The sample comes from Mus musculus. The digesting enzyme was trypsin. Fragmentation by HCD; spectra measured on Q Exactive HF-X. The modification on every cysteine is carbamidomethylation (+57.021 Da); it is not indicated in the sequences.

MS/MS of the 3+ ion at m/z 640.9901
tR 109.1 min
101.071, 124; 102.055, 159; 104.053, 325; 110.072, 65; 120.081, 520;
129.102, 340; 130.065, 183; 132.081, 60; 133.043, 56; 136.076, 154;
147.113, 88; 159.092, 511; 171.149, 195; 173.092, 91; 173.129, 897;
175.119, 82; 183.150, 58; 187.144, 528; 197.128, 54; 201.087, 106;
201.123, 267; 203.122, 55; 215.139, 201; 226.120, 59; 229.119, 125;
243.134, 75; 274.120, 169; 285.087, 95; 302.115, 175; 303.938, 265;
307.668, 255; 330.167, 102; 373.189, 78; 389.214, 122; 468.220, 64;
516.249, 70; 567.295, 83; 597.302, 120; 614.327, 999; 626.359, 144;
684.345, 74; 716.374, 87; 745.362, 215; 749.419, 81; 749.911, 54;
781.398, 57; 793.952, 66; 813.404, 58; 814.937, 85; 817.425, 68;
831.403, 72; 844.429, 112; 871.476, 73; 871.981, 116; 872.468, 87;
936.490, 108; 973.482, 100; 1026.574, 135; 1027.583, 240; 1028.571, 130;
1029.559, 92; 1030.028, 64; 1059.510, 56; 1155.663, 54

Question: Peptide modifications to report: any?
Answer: The answer is no.

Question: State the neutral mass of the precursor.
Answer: By the relation M = (m/z − 1.00728) × 3, M is 1919.948 Da.

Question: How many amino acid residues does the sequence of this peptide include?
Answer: A total of 16 residues.

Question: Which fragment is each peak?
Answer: 101.071 Imm-Q; 102.055 Imm-E; 104.053 Imm-M; 120.081 Imm-F; 129.102 y1-H2O; 147.113 y1; 159.092 Imm-W; 187.144 a2; 197.128 b2-H2O; 201.123 int ID-CO; 215.139 b2; 226.120 int PQ; 229.119 int ID; 274.120 int DW-CO; 302.115 int DW; 307.668 y5^2; 330.167 b3; 373.189 y6^2; 389.214 y3; 468.220 int PQNQ; 516.249 b4; 597.302 b5-H2O; 614.327 y5; 684.345 b6-H2O; 745.362 y6; 831.403 b7-H2O; 844.429 y7; 973.482 y8; 1059.510 b9-H2O

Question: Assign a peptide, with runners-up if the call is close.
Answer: TIDWVSFVEVMPQNQK
Conf.: 0.99
Could also be: n/a

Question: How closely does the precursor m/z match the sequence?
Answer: +1.7 ppm, based on a calculated m/z of 640.9890.